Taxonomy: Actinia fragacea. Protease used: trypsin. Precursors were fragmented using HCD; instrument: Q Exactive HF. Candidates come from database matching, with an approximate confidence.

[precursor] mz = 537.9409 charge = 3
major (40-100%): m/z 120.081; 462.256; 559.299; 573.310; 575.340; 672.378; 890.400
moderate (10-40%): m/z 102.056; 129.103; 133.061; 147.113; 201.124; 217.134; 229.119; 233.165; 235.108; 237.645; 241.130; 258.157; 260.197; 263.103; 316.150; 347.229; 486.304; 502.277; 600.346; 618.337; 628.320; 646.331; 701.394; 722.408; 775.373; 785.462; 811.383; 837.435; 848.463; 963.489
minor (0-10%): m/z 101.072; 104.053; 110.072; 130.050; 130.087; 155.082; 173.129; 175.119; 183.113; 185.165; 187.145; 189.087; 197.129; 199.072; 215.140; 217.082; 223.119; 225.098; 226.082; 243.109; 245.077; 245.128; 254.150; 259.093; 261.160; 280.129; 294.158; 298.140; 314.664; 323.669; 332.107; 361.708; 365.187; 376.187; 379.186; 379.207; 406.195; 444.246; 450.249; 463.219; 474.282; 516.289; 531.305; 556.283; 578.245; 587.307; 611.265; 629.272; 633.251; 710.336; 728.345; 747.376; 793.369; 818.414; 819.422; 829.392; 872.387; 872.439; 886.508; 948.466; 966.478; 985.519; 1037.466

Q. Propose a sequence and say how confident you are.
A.
1. TRPFGSEDFIDSLK: 99%

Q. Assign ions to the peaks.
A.
147.113	y1
260.197	y2
347.229	y3
462.256	y4
575.340	y5
722.408	y6
361.708	y6++
837.435	y7
966.478	y8
258.157	b2
502.277	b4
559.299	b5
646.331	b6
323.669	b6++
775.373	b7
890.400	b8
1037.466	b9
129.103	y1-H2O
130.087	y1-NH3
444.246	y4-H2O
223.119	y4-NH3++
819.422	y7-H2O
948.466	y8-H2O
241.130	b2-NH3
628.320	b6-H2O
314.664	b6-H2O++
379.186	b7-H2O++
872.387	b8-H2O
474.282	a4
531.305	a5
618.337	a6
747.376	a7
173.129	int. SL-CO
183.113	int. SL-H2O
189.087	int. SE-CO
199.072	int. SE-H2O
201.124	int. SL
217.082	int. SE
217.134	int. PF-CO
229.119	int. ID
233.165	int. FI-CO
235.108	int. DF-CO
245.077	int. ED
245.128	int. PF
261.160	int. FI
263.103	int. DF
298.140	int. IDS-H2O
316.150	int. IDS
332.107	int. SED
376.187	int. DFI
463.219	int. FIDS
633.251	int. PFGSED
102.056	imm. E
120.081	imm. F
Likely also present: QLEEEVTLVGNNLR (3+), giving y1 175.119, y4 516.289, y5 573.310, y6 672.378, b6 728.345, y7 785.462, b7 829.392, y8 886.508